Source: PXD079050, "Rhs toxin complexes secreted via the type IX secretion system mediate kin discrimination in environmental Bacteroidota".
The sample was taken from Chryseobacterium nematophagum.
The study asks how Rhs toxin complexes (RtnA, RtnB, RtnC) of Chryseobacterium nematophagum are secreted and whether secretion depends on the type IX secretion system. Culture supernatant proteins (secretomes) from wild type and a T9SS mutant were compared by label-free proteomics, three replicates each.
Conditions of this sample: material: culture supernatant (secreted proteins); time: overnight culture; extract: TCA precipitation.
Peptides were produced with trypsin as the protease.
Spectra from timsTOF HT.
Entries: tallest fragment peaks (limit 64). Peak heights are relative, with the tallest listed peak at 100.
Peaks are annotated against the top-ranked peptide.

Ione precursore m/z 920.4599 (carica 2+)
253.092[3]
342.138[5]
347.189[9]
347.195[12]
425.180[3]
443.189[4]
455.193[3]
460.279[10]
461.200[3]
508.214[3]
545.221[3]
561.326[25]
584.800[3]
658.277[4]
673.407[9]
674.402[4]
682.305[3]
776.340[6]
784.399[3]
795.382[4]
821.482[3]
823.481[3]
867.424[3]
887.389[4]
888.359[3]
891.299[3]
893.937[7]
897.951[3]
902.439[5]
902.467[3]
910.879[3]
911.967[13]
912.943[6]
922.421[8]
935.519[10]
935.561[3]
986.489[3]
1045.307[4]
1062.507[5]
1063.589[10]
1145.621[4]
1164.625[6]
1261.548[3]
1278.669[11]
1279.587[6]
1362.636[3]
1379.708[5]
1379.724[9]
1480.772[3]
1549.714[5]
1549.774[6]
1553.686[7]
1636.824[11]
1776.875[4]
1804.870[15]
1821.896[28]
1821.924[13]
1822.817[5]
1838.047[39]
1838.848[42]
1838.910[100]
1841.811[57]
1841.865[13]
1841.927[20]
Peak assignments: 347.20: y3, 460.28: y4, 561.33: y5, 674.40: y6, 821.48: y7, 935.52: y8, 1063.59: y9, 1164.63: y10, 1278.67: y11, 1379.72: y12, 1480.77: y13, 784.40: y14(2+), 461.20: b5, 1279.59: b12, 1549.77: y14-H2O, 1636.82: y15-H2O, 342.14: b4-H2O, 443.19: b5-H2O, 545.22: b6-NH3, 658.28: b7-H2O, 887.39: b9-H2O, 888.36: b9-NH3, 1362.64: b13-H2O
Candidates:
1. ANSSTTNTQNFITIAEK	0.99
PTMs: none | Calculated monoisotopic mass: 1838.9010 Da | Error: +2.3 ppm | Explained intensity: 25% | Backbone bonds with an ion: 12 of 16 | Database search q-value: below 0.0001 | Species: Chryseobacterium nematophagum | Order taken from the database: A1-S3, A15-K17